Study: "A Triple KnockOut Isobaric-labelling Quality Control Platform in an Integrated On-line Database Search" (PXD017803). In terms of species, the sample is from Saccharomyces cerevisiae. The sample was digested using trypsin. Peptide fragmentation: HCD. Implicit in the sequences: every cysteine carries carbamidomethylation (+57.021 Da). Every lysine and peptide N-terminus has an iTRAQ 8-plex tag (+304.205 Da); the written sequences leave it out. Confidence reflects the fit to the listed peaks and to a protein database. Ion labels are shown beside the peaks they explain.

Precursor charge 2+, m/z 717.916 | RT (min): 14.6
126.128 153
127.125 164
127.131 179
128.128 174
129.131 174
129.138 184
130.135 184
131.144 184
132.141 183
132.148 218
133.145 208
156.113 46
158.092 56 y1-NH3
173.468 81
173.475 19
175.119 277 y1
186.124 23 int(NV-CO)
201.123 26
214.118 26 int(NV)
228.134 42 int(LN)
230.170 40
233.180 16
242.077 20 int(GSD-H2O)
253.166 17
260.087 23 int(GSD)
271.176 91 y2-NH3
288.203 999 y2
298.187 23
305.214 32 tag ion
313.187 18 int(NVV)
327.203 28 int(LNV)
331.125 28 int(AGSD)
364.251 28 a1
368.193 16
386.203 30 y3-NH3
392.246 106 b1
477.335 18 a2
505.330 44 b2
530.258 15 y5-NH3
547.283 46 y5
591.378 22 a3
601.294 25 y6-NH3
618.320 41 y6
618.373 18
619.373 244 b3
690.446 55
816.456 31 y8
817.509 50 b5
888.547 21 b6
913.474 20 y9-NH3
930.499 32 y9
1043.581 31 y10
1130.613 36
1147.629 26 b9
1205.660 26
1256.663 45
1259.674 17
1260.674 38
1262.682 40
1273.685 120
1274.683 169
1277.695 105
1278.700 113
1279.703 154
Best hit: SLNVVAGSDLR (firm)
Mods: only the fixed ones
Calculated monoisotopic mass: 1433.8145 Da
Share of listed intensity explained: 44%
Cleavages seen: 7 of 10
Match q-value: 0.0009
Protein match: Pyruvate kinase 1 (CDC19, P00549)
Peptide ends: one end was not made by the enzyme